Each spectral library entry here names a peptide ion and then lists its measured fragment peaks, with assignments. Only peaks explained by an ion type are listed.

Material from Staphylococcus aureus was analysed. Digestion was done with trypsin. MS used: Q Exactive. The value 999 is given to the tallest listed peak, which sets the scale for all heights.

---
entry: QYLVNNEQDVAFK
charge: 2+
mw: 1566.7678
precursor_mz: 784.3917
masses: [264.134, 274.118, 292.129, 294.180, 365.218, 388.186, 405.213, 836.415, 950.459, 1047.476, 1064.498, 1086.485, 1163.566, 1185.555, 1256.591, 1276.653]
heights: [167, 82, 112, 182, 127, 95, 212, 203, 286, 145, 999, 181, 534, 119, 135, 519]
label: ["a2", "b2-H2O", "b2", "y2", "y3", "b3-NH3", "b3", "y7", "y8", "y9-NH3", "y9", "b9-H2O", "y10", "b10-H2O", "b11-H2O", "y11"]
Probability: 99%

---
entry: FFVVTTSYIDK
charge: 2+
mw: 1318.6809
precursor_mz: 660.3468
masses: [120.081, 129.102, 130.086, 136.075, 147.112, 171.149, 199.144, 201.123, 219.149, 244.129, 247.143, 262.139, 267.149, 295.143, 300.190, 334.142, 352.149, 375.223, 392.181, 394.212, 453.198, 465.285, 493.278, 538.286, 625.318, 726.366, 827.413, 908.467, 926.481, 1007.531, 1025.549, 1172.616]
heights: [552, 67, 25, 52, 38, 73, 52, 45, 57, 23, 43, 102, 999, 979, 25, 28, 28, 124, 28, 272, 60, 30, 38, 129, 168, 271, 744, 36, 937, 51, 820, 61]
label: ["immonium F", "y1-H2O", "y1-NH3", "immonium Y", "y1", "internal VV-CO", "internal VV", "internal VT", "internal FV-CO", "y2-H2O", "internal FV", "y2", "a2", "b2", "internal VVT", "internal TSY-H2O", "internal TSY", "y3", "internal YID", "b3", "internal TTSY", "a4", "b4", "y4", "y5", "y6", "y7", "y8-H2O", "y8", "y9-H2O", "y9", "y10"]
Probability: 99%

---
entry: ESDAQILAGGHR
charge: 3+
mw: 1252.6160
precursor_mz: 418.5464
masses: [157.133, 175.119, 185.103, 185.128, 187.071, 199.071, 199.180, 200.103, 213.613, 214.154, 227.175, 242.149, 249.132, 274.102, 295.150, 305.673, 312.177, 314.097, 315.129, 332.107, 369.199, 385.134, 402.162, 409.194, 426.220, 480.230, 497.257, 513.193, 519.273, 531.203, 593.313, 610.340, 626.275, 644.286, 723.424, 834.458]
heights: [35, 112, 22, 19, 48, 51, 60, 61, 57, 38, 37, 28, 58, 23, 45, 78, 32, 162, 77, 23, 70, 204, 52, 39, 552, 51, 999, 106, 21, 91, 19, 505, 49, 59, 185, 24]
label: ["internal LA-CO", "y1", "y3++", "internal LA", "internal DA", "b2-H2O", "internal IL-CO", "internal AQ", "y4++", "internal QI-CO", "internal IL", "internal QI", "y5++", "internal SDA", "y2-NH3", "y6++", "y2", "b3-H2O", "internal DAQ", "b3", "y3", "b4-H2O", "internal SDAQ", "y4-NH3", "y4", "y5-NH3", "y5", "b5-H2O", "y10++", "b5", "y6-NH3", "y6", "b6-H2O", "b6", "y7", "y8-NH3"]
Probability: 99%

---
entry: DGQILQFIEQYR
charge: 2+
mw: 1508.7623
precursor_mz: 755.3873
masses: [120.081, 136.075, 145.061, 173.055, 175.119, 186.087, 199.180, 227.175, 242.149, 273.119, 276.133, 283.103, 299.171, 301.114, 321.155, 338.181, 355.233, 386.202, 389.217, 396.187, 414.198, 466.240, 499.288, 510.255, 527.282, 595.283, 655.340, 708.367, 802.406, 838.416, 855.434, 966.470, 983.493, 1079.560, 1096.577, 1191.644, 1209.660, 1319.708]
heights: [36, 24, 32, 140, 98, 48, 53, 32, 80, 26, 24, 146, 26, 846, 36, 95, 77, 67, 55, 59, 288, 189, 26, 30, 89, 334, 31, 337, 59, 25, 829, 212, 940, 55, 999, 63, 258, 25]
label: ["immonium F", "immonium Y", "a2", "b2", "y1", "internal GQ", "internal IL-CO", "internal IL", "internal QI", "a3", "internal QF", "b3-H2O", "internal GQI", "b3", "y2-NH3", "y2", "internal QIL", "a4", "internal LQF", "b4-H2O", "b4", "y3", "a5", "b5-NH3", "b5", "y4", "b6", "y5", "b7", "y6-NH3", "y6", "y7-NH3", "y7", "y8-NH3", "y8", "y9-H2O", "y9", "y10-H2O"]
Probability: 99%

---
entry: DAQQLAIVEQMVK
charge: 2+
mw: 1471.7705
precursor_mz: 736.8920
masses: [129.102, 147.112, 159.076, 185.128, 187.071, 200.102, 229.118, 242.149, 246.180, 257.124, 284.196, 297.118, 313.185, 315.129, 357.176, 359.173, 377.221, 425.179, 426.160, 443.188, 487.269, 488.217, 505.279, 528.278, 538.260, 556.272, 570.825, 610.283, 616.309, 627.308, 634.321, 733.389, 740.389, 846.473, 917.510, 1030.594, 1141.621, 1158.652, 1268.699]
heights: [36, 61, 137, 28, 189, 32, 46, 46, 59, 162, 31, 56, 34, 208, 103, 29, 93, 29, 68, 288, 50, 58, 171, 29, 46, 176, 35, 37, 33, 124, 221, 413, 37, 462, 999, 495, 111, 242, 108]
label: ["y1-H2O", "y1", "a2", "internal LA", "b2", "internal AQ", "internal VE", "internal QL", "y2", "internal QQ", "internal AIV", "b3-H2O", "internal QLA", "b3", "internal VEQ", "internal QMV", "y3", "b4-H2O", "b4-NH3", "b4", "y4-H2O", "internal VEQM", "y4", "a5", "b5-H2O", "b5", "y10-H2O++", "b6-NH3", "y5-H2O", "b6", "y5", "y6", "b7", "y7", "y8", "y9", "y10-NH3", "y10", "y11-H2O"]
Probability: 99%